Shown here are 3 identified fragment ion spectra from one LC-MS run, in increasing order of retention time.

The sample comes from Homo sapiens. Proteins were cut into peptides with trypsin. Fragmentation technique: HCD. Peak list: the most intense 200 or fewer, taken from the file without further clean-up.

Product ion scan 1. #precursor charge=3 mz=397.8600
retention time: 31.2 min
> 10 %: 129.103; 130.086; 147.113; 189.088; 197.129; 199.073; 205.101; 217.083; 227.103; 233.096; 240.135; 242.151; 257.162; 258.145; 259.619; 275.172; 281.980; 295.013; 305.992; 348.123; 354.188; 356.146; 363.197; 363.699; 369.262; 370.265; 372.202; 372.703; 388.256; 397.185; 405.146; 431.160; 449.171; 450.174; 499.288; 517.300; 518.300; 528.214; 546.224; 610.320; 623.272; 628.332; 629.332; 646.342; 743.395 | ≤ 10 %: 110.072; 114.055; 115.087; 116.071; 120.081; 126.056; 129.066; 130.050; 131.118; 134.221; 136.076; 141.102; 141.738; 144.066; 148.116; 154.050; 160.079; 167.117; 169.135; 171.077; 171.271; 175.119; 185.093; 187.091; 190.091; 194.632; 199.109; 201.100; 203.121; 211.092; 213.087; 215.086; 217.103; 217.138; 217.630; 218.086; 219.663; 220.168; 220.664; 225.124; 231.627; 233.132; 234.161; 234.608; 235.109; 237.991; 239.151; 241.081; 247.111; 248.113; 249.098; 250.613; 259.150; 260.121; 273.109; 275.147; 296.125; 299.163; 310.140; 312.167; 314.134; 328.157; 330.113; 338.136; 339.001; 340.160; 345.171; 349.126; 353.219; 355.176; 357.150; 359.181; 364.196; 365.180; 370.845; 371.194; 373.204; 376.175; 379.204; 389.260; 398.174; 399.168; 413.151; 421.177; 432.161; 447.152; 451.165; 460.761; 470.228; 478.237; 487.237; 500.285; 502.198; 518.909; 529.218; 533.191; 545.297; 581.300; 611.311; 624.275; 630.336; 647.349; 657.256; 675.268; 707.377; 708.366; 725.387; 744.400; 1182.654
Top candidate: SEMTPEELQK
Confidence in the match: probable
Mods: none; Formula: C49H82N12O20S; Bonds covered: 8 of 9; Protein match: Small nuclear ribonucleoprotein Sm D2 (SNRPD2, P62316); Location: 9-18; Residues whose order the peaks leave open: S1-E2
Assigned peaks:
129.103	y1-18
130.086	y1-17
147.113	y1
148.116	y1 isotope
189.088	a2
190.091	a2 isotope
194.632	y3(2+)
199.073	b2-18
199.109	int. TP
205.101	int. MT-28
215.086	int. MT-18
217.083	b2
227.103	int. PE
233.096	int. MT
242.151	int. LQ
257.162	y2-18
258.145	y2-17
259.150	y2-17 isotope
275.172	y2
330.113	b3-18
338.136	int. PEE-18
348.123	b3
349.126	b3 isotope
356.146	int. PEE
357.150	int. PEE isotope
363.197	y6-18(2+)
363.699	y6-18(2+) isotope
371.194	int. ELQ
372.202	y6(2+)
372.703	y6(2+) isotope
373.204	y6(2+) 2nd isotope
388.256	y3
389.260	y3 isotope
421.177	a4
431.160	b4-18
432.161	b4-18 isotope
449.171	b4
450.174	b4 isotope
499.288	y4-18
517.300	y4
518.300	y4 isotope
528.214	b5-18
529.218	b5-18 isotope
546.224	b5
628.332	y5-18
629.332	y5-18 isotope
630.336	y5-18 2nd isotope
646.342	y5
647.349	y5 isotope
657.256	b6-18
675.268	b6
725.387	y6-18
743.395	y6
744.400	y6 isotope

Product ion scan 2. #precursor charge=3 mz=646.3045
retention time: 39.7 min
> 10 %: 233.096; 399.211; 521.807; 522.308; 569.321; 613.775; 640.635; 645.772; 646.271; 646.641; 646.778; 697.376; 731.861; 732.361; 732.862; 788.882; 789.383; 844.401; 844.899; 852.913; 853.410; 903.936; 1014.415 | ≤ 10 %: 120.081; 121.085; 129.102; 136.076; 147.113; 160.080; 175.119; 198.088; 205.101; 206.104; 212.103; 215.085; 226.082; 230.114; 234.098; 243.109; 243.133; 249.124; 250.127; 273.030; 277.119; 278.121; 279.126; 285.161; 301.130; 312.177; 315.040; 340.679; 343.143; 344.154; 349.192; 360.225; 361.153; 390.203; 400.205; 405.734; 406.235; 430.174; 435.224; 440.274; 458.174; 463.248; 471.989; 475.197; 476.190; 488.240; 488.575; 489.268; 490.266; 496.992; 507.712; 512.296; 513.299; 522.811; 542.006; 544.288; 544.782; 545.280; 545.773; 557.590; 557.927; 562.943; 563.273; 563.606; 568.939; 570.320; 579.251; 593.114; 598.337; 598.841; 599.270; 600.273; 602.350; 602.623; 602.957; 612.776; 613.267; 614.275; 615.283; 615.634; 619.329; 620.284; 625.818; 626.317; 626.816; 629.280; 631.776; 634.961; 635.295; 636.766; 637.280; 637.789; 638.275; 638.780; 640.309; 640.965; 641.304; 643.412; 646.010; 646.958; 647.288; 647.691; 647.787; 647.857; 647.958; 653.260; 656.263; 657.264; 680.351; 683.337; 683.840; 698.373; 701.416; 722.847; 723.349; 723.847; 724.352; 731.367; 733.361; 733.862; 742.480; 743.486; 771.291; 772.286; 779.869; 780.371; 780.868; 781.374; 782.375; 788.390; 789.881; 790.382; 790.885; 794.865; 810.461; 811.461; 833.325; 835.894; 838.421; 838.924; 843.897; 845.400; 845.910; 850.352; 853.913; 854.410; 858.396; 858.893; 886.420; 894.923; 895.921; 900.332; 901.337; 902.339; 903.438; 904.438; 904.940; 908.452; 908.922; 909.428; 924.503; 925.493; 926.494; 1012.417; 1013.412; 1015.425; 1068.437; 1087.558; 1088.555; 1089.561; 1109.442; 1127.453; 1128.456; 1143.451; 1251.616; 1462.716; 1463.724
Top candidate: MTQNPNYYN[Deamidated]LQGISHR
Confidence in the match: probable
Could also be: MTQNPN[Deamidated]YYNLQGISHR, unlikely
The fragments leave the site open.
Mods: deamidation on N9; Formula: C83H125N25O27S; Bonds covered: 15 of 15; Protein match: U5 small nuclear ribonucleoprotein 200 kDa helicase (SNRNP200, O75643); Location: 1764-1779; Residues whose order the peaks leave open: none
Assigned peaks (best match):
136.076	imm(Y)
175.119	y1
205.101	a2
206.104	a2 isotope
215.085	b2-18
233.096	b2
234.098	b2 isotope
285.161	y5(2+)
312.177	y2
340.679	y6-17(2+)
343.143	b3-18
349.192	y6(2+)
361.153	b3
399.211	y3
405.734	y7(2+)
406.235	y7(2+) isotope
458.174	b4-17
463.248	y8(2+)
475.197	b4
512.296	y4
544.782	y9(2+)
545.280	y9(2+) isotope
569.321	y5
570.320	y5 isotope
602.623	y15(3+)
602.957	y15(3+) isotope
626.317	y10(2+)
626.816	y10(2+) isotope
640.309	prec-18(3+)
640.635	prec-17(3+)
640.965	prec-17(3+) isotope
641.304	prec-17(3+) 2nd isotope
653.260	int. PNYYN[Deamidated]
680.351	y6-17
683.337	y11(2+)
683.840	y11(2+) isotope
697.376	y6
722.847	y12-18(2+)
723.349	y12-17(2+)
723.847	y12-17(2+) isotope
724.352	y12-17(2+) 2nd isotope
731.861	y12(2+)
732.361	y12(2+) isotope
732.862	y12(2+) 2nd isotope
733.361	y12(2+) 3rd isotope
779.869	y13-18(2+)
780.371	y13-17(2+)
780.868	y13-17(2+) isotope
781.374	y13-17(2+) 2nd isotope
788.882	y13(2+)
789.383	y13(2+) isotope
789.881	y13(2+) 2nd isotope
790.382	y13(2+) 3rd isotope
810.461	y7
811.461	y7 isotope
843.897	y14-18(2+)
844.401	y14-17(2+)
844.899	y14-17(2+) isotope
845.400	y14-17(2+) 2nd isotope
845.910	y14-17(2+) 3rd isotope
852.913	y14(2+)
853.410	y14(2+) isotope
853.913	y14(2+) 2nd isotope
854.410	y14(2+) 3rd isotope
894.923	y15-17(2+)
903.438	y15(2+)
903.936	y15(2+) isotope
904.438	y15(2+) 2nd isotope
904.940	y15(2+) 3rd isotope
908.452	y8-17
925.493	y8
926.494	y8 isotope
1012.417	b8
1088.555	y9
1089.561	y9 isotope
1109.442	b9-18
1127.453	b9
1128.456	b9 isotope
1251.616	y10
1462.716	y12

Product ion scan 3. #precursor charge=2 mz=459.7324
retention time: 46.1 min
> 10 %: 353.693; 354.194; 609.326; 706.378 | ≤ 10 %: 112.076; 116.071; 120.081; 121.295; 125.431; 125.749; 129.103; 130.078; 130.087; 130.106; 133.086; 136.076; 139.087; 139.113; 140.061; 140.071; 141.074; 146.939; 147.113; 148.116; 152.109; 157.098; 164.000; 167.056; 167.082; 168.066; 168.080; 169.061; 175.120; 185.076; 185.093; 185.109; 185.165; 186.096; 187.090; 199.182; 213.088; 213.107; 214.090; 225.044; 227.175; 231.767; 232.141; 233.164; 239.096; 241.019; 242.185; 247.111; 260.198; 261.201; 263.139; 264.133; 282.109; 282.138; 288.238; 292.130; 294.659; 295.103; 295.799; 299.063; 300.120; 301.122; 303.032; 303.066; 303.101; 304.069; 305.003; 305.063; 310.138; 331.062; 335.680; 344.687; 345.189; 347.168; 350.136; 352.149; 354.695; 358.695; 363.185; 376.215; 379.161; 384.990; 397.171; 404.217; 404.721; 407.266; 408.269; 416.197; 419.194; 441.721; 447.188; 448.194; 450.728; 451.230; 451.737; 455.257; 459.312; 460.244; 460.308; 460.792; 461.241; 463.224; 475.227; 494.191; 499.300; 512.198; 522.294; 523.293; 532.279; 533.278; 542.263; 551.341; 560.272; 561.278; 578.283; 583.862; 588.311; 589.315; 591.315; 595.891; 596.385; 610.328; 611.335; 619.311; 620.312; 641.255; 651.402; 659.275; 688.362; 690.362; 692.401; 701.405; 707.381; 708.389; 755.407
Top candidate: [Gln->pyro-Glu]-QTPSDFLK
Confidence in the match: confident
Mods: cyclisation to pyroglutamate on the N-terminus; Formula: C42H63N9O14; Bonds covered: 7 of 7; Protein match: U6 snRNA-associated Sm-like protein LSm6 (LSM6, P62312); Location: 6-13; Residues whose order the peaks leave open: none
Assigned peaks:
120.081	imm(F)
129.103	y1-18
130.087	y1-17
130.106	y1-18 isotope
147.113	y1
148.116	y1 isotope
185.093	a2
186.096	a2 isotope
213.088	b2
214.090	b2 isotope
242.185	y2-18
260.198	y2
261.201	y2 isotope
282.109	int. PSD-18
292.130	b3-18
300.120	int. PSD
301.122	int. PSD isotope
310.138	b3
344.687	y6-18(2+)
345.189	y6-18(2+) isotope
350.136	int. SDF
353.693	y6(2+)
354.194	y6(2+) isotope
354.695	y6(2+) 2nd isotope
379.161	b4-18
397.171	b4
404.217	y7(2+)
404.721	y7(2+) isotope
407.266	y3
408.269	y3 isotope
447.188	int. PSDF
448.194	int. PSDF isotope
450.728	prec-18(2+)
451.230	prec-18(2+) isotope
494.191	b5-18
512.198	b5
522.294	y4
523.293	y4 isotope
560.272	int. PSDFL
561.278	int. PSDFL isotope
591.315	y5-18
609.326	y5
610.328	y5 isotope
611.335	y5 2nd isotope
641.255	b6-18
659.275	b6
688.362	y6-18
706.378	y6
707.381	y6 isotope
708.389	y6 2nd isotope